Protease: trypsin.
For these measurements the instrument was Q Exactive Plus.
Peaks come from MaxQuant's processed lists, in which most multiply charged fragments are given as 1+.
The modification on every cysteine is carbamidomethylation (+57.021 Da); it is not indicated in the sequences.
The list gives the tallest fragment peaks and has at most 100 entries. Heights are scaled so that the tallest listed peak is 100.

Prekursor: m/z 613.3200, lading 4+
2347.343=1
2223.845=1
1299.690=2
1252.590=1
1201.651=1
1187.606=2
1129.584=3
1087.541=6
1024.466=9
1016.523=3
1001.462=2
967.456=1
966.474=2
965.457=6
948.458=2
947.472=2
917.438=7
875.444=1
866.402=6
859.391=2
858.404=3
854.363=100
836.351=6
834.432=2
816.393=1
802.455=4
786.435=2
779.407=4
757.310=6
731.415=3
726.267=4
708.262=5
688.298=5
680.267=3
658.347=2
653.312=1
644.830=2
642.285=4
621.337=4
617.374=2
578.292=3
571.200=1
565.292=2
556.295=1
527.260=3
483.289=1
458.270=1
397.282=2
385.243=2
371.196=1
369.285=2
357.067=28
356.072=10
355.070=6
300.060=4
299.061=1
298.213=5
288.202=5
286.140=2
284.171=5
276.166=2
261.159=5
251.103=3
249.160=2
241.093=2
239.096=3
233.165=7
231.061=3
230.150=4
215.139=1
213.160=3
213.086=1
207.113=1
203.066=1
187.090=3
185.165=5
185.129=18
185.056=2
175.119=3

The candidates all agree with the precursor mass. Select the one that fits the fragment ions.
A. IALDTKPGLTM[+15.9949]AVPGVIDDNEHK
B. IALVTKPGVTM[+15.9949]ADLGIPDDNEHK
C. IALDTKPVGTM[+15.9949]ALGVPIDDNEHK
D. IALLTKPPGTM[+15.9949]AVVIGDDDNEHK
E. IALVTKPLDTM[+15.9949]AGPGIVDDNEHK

The answer is IALVTKPGVTM[+15.9949]ADLGIPDDNEHK, option B. In terms of matched b and y ions, the counts are 7 for A, 12 for B, 8 for C, 7 for D and 8 for E.

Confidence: 95%
Fragment annotation:
ion	m/z
y7	854.363
b2	185.129
y9	1024.466
y6	757.310
y7-H2O	836.351
b3	298.213
int. PDDNEH	708.262
int. LV-CO	185.165
y2	284.171
int. TK	230.150
y5	642.285
int. LV	213.160
int. DD	231.061
y4	527.260
a4	369.285
int. DLG	286.140
b4	397.282
int. ALVT	385.243
int. PD	213.086
int. PDDNE	571.200
int. DD-CO	203.066
y3++	207.113
y8	967.456
y11	1252.590
y12-H2O++	653.312